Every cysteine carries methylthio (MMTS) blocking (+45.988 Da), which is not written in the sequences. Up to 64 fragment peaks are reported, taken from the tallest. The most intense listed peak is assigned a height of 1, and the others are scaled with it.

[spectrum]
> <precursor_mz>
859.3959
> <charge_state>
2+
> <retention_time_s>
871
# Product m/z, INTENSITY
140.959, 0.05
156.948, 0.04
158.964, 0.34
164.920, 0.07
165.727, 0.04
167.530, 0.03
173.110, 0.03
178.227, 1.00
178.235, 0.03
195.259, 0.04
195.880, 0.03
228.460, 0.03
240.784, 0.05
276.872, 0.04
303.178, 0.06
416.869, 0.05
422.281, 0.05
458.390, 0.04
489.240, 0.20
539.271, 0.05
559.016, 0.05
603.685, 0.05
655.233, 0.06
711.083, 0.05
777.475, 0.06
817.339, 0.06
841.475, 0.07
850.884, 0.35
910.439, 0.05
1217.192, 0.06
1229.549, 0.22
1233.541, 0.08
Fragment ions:
850.88 → prec-NH3^2
1229.55 → b12
489.24 → y5
1233.54 → y13
303.18 → y3
Peptide matches:
1. RQAEQSSAAGQDGEAGR (prob. 60%)

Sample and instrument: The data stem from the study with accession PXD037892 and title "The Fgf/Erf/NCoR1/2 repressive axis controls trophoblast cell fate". The material is from Mus musculus. Anti-FLAG M2 co-immunoprecipitation from nuclear extracts of Tbl1x-3xFlag trophoblast stem cells; on-bead trypsin/LysC digestion; nano RSLC coupled to Orbitrap Fusion Lumos or Q Exactive HF. Experimental condition: strain: TSGFP trophoblast stem cell line; material: trophoblast stem cells; genotype: Tbl1x-3xFlag overexpression; treatment: PD0325901; dose: 3 µM; extract: anti-FLAG co-immunoprecipitation of nuclear extract, on-bead digest; method: Orbitrap Fusion Lumos. The peptides come from proteins digested with trypsin. Note that fragmentation was by HCD.